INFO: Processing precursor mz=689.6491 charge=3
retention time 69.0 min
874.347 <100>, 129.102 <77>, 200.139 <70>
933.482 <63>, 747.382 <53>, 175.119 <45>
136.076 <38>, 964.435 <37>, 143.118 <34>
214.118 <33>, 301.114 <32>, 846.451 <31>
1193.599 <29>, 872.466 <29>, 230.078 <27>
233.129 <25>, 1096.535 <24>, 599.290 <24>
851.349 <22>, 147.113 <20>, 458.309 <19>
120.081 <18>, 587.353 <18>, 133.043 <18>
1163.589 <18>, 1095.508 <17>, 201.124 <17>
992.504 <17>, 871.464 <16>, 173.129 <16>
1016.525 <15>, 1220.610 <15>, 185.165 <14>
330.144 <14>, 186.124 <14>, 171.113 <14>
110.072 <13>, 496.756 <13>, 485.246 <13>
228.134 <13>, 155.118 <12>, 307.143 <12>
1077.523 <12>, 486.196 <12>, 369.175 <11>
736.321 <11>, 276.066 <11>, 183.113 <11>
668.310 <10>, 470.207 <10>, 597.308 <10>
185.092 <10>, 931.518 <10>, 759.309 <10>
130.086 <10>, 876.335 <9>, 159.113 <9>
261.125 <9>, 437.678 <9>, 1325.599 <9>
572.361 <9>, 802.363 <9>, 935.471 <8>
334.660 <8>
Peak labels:
* 175.119 = y1+ +R
* 458.309 = y4+ +ALV
* 587.353 = y5+ +E
* 747.382 = y6+ +C(+57.02)
* 846.451 = y7+ +V
* 933.482 = y8+ +S
* 1193.599 = y10+ +PY
* 597.308 = y10++
* 485.246 = b4+
* 599.290 = b5+ +N
* 874.347 = b7+ +C(+57.02)D
* 437.678 = b7++
* 133.043 = imm. C(cam)
* 136.076 = imm. Y
Call: (+57.02)-RPSSNC(+57.02)DPYSVC(+57.02)EALVR
Estimated confidence: 70%

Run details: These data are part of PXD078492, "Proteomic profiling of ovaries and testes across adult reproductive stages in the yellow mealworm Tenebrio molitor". The sample was obtained from Tenebrio molitor. Sample details: material: ovary; time: 1 days post-eclosion. The protease used was trypsin. Mass spectrometer: Q Exactive HF. Fragmentation method: HCD.